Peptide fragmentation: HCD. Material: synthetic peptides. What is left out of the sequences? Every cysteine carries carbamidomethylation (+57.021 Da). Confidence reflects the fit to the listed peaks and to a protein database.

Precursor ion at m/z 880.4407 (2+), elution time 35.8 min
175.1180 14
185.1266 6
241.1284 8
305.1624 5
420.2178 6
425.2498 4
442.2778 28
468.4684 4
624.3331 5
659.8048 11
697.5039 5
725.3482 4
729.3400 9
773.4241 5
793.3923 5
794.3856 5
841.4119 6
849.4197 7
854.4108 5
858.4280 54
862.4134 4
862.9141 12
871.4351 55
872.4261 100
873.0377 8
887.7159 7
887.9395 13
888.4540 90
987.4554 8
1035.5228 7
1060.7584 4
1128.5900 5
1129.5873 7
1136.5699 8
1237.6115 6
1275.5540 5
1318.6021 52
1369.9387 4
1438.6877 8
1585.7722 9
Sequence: ALTRPYADFTTSNFR
Confidence: very high
Modified residues: none | Molecular formula: C79H118N22O24 | Share of listed intensity explained: 72% | Observed mass: 1758.867 Da
Peak annotations: 872.4261 is y7; 888.4540 is b8; 871.4351 is prec-H2O 2+; 1318.6021 is y11; 442.2778 is b4; 175.1180 is y1; 659.8048 is y11 2+; 1585.7722 is b14; 729.3400 is y12-NH3 2+; 1136.5699 is b10; 1438.6877 is b13; 987.4554 is y8; 1035.5228 is b9; 1237.6115 is b11; 185.1266 is b2; 854.4108 is y7-H2O; 793.3923 is b14 2+; 773.4241 is b7; 305.1624 is y2-NH3; 725.3482 is y6; 425.2498 is b4-NH3